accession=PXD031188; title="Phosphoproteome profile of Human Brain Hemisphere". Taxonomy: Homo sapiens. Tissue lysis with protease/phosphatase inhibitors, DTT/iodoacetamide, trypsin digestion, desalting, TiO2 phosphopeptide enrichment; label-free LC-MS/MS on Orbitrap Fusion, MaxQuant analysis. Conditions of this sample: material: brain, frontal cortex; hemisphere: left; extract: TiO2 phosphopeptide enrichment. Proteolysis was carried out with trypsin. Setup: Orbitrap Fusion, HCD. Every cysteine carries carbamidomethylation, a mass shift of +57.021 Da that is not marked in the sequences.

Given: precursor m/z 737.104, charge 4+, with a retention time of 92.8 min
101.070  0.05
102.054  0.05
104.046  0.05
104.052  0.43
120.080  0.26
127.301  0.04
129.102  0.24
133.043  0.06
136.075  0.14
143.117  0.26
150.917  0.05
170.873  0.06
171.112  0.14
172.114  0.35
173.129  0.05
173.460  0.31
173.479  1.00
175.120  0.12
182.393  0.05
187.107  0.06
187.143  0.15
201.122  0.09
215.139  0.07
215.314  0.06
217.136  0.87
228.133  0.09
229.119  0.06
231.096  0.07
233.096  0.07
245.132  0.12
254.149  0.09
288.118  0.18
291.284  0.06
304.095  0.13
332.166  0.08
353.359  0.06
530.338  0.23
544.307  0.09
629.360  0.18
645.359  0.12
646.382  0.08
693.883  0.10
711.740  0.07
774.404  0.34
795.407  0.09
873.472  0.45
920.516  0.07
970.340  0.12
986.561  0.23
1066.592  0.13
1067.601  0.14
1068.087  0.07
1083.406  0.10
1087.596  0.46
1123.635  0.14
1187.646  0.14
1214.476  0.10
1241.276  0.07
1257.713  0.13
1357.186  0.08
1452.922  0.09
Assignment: MLSSCCKMTDIMTEGITIVEDINKR - firm, 99%
Modifications: only the fixed ones; Monoisotopic mass: 2944.3836 Da; Matched intensity: 55%; Cleavages seen: 12 of 24; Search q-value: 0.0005; Protein: Syntaxin-binding protein 1 (STXBP1, P61764); Protein positions: 40-64; Residues the ladder does not order: M1-L2, S4-D10, I11-T13, G15-I16, I22-K24
Ion assignments:
m/z 217.136: a2
m/z 1087.596: y9
m/z 873.472: y7
m/z 104.052: M immonium
m/z 774.404: y6
m/z 143.117: int GI-CO
m/z 530.338: y4
m/z 986.561: y8
m/z 288.118: int TEG
m/z 629.360: y11 2+
m/z 187.143: int IT-CO
m/z 171.112: int GI
m/z 1257.713: y11
m/z 175.120: y1
m/z 245.132: b2
m/z 645.359: y5
m/z 693.883: y12 2+
m/z 1214.476: b10
m/z 201.122: int LS
m/z 228.133: int IN
m/z 544.307: y9 2+
m/z 332.166: b3
m/z 231.096: int TE
m/z 215.139: int IT
m/z 233.096: int MT
m/z 229.119: int DI
m/z 133.043: C(cam) immonium
m/z 173.129: int LS-CO
m/z 102.054: E immonium